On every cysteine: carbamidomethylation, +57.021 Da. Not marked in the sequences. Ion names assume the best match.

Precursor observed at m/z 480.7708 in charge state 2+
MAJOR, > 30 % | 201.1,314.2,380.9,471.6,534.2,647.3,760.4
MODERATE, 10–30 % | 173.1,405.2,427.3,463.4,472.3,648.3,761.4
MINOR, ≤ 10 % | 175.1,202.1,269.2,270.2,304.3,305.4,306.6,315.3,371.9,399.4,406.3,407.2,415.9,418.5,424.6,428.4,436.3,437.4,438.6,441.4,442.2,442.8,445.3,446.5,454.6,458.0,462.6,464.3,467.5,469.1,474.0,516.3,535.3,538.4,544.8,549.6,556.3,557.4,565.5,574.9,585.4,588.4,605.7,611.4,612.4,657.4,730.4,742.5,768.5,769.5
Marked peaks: 175.1 = y1; 405.2 = y3; 534.2 = y4; 647.3 = y5; 760.4 = y6; 380.9 = y6^2+; 437.4 = y7^2+; 201.1 = b2; 314.2 = b3; 427.3 = b4; 556.3 = b5; 657.4 = b6; 516.3 = y4-H2O; 768.5 = b7-H2O; 173.1 = a2; 399.4 = a4; 471.6 = precursor-H2O^2+; 406.3 = y3 iso1; 428.4 = b4 iso1; 535.3 = y4 iso1; 557.4 = b5 iso1; 648.3 = y5 iso1; 761.4 = y6 iso1
Putative IDs:
* SLIIETER, probability 0.99
Elemental formula: C41H73N11O15; Calculated mass: 959.5288 Da; Explained intensity: 82%; Bonds covered: 7 of 7; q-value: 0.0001; Protein match: Mitochondria-eating protein C-terminal domain-containing protein (CGI_10002332, K1PU25); Species: Magallana gigas; Observed mass: 959.527 Da; Order not fixed by the main ion series: none

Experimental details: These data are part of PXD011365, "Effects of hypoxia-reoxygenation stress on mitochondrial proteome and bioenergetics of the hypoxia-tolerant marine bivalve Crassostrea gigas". Species of origin: Magallana gigas. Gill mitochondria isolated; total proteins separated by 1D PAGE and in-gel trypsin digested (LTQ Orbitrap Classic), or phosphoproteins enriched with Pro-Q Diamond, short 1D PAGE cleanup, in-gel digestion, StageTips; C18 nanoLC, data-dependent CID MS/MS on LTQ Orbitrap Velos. Conditions of this sample: material: gill mitochondria; extract: phosphoprotein-enriched mitochondrial proteins. The sample was digested using trypsin. The fragment scans are low resolution (about ±0.5 m/z).